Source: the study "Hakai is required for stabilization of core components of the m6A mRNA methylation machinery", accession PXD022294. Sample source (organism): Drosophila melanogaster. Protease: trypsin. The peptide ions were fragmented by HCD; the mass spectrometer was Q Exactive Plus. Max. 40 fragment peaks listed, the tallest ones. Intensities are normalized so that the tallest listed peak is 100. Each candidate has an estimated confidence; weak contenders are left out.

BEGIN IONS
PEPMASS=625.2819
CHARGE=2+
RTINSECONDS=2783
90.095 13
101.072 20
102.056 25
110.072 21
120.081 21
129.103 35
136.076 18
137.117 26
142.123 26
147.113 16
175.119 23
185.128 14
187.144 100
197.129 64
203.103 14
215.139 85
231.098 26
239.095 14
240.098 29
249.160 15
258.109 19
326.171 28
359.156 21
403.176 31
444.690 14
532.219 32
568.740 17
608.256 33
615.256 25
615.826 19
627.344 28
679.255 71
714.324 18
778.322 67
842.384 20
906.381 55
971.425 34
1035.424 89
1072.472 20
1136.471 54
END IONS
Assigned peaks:
mz,ion
175.119,y1
403.176,y2
532.219,y3
679.255,y4
778.322,y5
906.381,y6
1035.424,y7
1136.471,y8
568.740,y8^2+
215.139,b2
615.256,y4-CH4SO
714.324,y5-CH4SO
842.384,y6-CH4SO
444.690,y6-H2O^2+
971.425,y7-CH4SO
1072.472,y8-CH4SO
197.129,b2-H2O
326.171,b3-H2O
187.144,a2
203.103,int TE-CO
231.098,int TE
240.098,int EQ-H2O
258.109,int EQ
359.156,int TEQ
101.072,imm(Q)
102.056,imm(E)
Shortlist: {"ITEQVM(ox)EC(nem)R": "99%"}
Mods: oxidation on M6 and N-ethylmaleimide on C8
Formula: C50H84N14O19S2
Monoisotopic mass: 1248.5479 Da
Explained intensity: 77%
Bonds covered: 8 of 8
Organism: Drosophila melanogaster
Precursor neutral mass: 1248.549 Da
Residues whose order the peaks leave open: none